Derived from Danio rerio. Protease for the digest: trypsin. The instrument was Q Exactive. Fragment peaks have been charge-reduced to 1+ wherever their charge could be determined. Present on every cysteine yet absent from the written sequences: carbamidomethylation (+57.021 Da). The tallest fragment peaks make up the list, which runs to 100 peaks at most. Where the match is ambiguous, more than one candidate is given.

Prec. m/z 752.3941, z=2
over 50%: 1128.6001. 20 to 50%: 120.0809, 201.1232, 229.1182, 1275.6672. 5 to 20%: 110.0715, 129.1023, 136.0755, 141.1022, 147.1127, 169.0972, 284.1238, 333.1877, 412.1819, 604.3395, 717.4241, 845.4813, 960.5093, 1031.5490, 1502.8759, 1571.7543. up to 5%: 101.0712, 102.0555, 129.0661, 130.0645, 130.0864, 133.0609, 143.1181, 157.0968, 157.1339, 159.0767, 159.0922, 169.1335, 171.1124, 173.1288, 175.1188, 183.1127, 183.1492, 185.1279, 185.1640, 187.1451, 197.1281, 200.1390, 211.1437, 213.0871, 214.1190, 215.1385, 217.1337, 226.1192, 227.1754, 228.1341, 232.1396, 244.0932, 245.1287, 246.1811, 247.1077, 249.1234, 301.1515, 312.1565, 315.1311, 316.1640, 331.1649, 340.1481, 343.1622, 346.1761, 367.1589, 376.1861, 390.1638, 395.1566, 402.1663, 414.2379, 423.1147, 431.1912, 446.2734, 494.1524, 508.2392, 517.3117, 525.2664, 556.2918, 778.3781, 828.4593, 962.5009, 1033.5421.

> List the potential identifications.
1) VEFPADQLSALTGR - very high

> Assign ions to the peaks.
mz,ion
175.1188,y1
232.1396,y2
333.1877,y3
446.2734,y4
517.3117,y5
604.3395,y6
717.4241,y7
845.4813,y8
960.5093,y9
1031.5490,y10
1128.6001,y11
1275.6672,y12
229.1182,b2
376.1861,b3
316.1640,y3-NH3
828.4593,y8-NH3
414.2379,y8-H2O 2+
556.2918,y11-NH3 2+
201.1232,a2
141.1022,int PA-CO
157.1339,int AL-CO
159.0767,int SA
169.0972,int PA
185.1279,int AL
187.1451,int LT-CO
197.1281,int LT-H2O
215.1385,int LT
217.1337,int FP-CO
244.0932,int DQ
245.1287,int FP
284.1238,int PAD
315.1311,int ADQ
412.1819,int PADQ
431.1912,int FPAD
525.2664,int PADQL
101.0712,imm Q
102.0555,imm E
120.0809,imm F

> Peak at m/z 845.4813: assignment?
Ion: y8. m/z: 845.4813. Corresponds to the last 8 residues (QLSALTGR), charge 1+.

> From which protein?
Malate dehydrogenase (mdh2, Q7T334), residues 215 to 228.

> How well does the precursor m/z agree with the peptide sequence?
Using the theoretical m/z of 752.3937, one obtains an error of +0.5 ppm.